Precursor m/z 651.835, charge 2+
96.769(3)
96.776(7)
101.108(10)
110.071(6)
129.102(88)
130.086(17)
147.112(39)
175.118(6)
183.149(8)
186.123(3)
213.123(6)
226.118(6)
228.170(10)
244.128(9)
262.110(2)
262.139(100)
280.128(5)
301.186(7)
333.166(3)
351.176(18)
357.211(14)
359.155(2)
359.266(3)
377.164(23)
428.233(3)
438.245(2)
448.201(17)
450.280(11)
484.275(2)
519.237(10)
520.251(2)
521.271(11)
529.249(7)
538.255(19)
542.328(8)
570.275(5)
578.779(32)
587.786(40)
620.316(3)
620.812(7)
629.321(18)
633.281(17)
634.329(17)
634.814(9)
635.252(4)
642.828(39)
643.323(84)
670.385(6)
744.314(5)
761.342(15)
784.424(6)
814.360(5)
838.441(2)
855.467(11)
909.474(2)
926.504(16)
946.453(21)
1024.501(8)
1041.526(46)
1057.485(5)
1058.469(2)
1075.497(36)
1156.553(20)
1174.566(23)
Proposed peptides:
1. KVEK[+57.0215]QNAADDK - 0.90
Theoretical neutral mass: 1301.6575 Da | Backbone bonds with an ion: 10 of 10 | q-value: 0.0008 | Observed mass: 1301.655 Da
Matched peaks: 147.112 y1; 262.139 y2; 377.164 y3; 448.201 y4; 519.237 y5; 633.281 y6; 761.342 y7; 946.453 y8; 1075.497 y9; 538.255 y9 2+; 1174.566 y10; 587.786 y10 2+; 228.170 b2; 357.211 b3; 542.328 b4; 670.385 b5; 784.424 b6; 855.467 b7; 428.233 b7 2+; 926.504 b8; 1041.526 b9; 521.271 b9 2+; 1156.553 b10; 578.779 b10 2+; 129.102 y1-H2O; 130.086 y1-NH3; 244.128 y2-H2O; 359.155 y3-H2O; 744.314 y7-NH3; 1057.485 y9-H2O; 1058.469 y9-NH3; 529.249 y9-H2O 2+; 838.441 b7-NH3; 909.474 b8-NH3; 1024.501 b9-NH3; 101.108 a1; 642.828 parent-H2O 2+; 643.323 parent-NH3 2+

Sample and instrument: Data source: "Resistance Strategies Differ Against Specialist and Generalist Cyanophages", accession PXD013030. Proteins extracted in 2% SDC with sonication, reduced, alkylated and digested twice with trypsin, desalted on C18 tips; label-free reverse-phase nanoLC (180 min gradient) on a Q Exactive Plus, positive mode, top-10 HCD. Sample details: organism: Synechococcus; treatment: cyanophage infection. The protease here was trypsin. Ion dissociation was performed by HCD.